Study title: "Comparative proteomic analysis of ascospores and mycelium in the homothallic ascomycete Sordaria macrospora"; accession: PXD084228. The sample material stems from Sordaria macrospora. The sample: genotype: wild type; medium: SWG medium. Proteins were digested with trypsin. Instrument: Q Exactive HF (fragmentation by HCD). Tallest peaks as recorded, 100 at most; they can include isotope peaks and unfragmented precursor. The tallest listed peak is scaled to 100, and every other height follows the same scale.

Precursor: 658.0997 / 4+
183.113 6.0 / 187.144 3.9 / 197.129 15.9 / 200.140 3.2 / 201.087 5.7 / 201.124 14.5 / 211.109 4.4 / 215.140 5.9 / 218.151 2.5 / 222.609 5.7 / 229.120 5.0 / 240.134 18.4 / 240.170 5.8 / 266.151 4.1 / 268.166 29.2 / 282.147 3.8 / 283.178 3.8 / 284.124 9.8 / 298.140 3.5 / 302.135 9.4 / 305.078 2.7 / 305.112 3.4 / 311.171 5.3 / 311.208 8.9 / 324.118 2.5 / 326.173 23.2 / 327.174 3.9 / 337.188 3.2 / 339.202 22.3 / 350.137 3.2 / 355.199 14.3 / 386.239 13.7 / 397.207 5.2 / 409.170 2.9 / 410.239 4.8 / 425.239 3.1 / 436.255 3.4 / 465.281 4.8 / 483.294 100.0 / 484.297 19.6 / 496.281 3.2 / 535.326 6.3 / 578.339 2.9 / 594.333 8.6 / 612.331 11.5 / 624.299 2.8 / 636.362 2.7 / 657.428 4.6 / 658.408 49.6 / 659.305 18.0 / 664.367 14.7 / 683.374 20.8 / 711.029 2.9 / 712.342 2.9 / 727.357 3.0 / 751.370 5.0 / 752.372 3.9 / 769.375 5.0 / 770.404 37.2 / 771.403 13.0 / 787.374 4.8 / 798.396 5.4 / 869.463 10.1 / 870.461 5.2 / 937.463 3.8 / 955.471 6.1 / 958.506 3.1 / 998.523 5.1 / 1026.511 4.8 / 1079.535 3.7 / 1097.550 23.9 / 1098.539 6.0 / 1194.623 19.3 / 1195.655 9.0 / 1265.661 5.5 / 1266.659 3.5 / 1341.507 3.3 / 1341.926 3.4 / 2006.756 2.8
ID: EVAKEETPAAAPAVAPVEVSAEPPAAK
How sure: 0.99
Modifications: none
Bond coverage: 15 of 26
From protein: Uncharacterized protein (SMACR_03483, A0A8S8ZQJ9)
Residues: 107-133
Protein's organism: Sordaria macrospora
Neutral mass: 2628.370 Da
Stretches of unproven order: E1-V2, A3-T7, P8-A9, V14-V17, P24-A25, A26-K27
Fragment assignments:
218.151  y2+
386.239  y4+
483.294  y5+
612.331  y6+
683.374  y7+
770.404  y8+
869.463  y9+
998.523  y10+
229.120  b2+
787.374  b7+
955.471  b9+
1026.511  b10+
1097.550  b11+
1194.623  b12+
1265.661  b13+
200.140  y2-H2O+
594.333  y6-H2O+
211.109  b2-H2O+
282.147  b3-H2O+
410.239  b4-H2O+
769.375  b7-H2O+
937.463  b9-H2O+
1079.535  b11-H2O+
201.124  a2+
197.129  internal PV
201.087  internal AE
240.134  internal PAA
266.151  internal PPA
268.166  internal PAV
298.140  internal AEP
311.171  internal PAAA
326.173  internal PVE
337.188  internal PPAA
339.202  internal APAV
397.207  internal APVE
425.239  internal PVEV
436.255  internal PAVAP
535.326  internal PAVAPV
327.174  internal PVE isotope
484.297  y5+ isotope
771.403  y8+ isotope
870.461  y9+ isotope
1266.659  b13+ isotope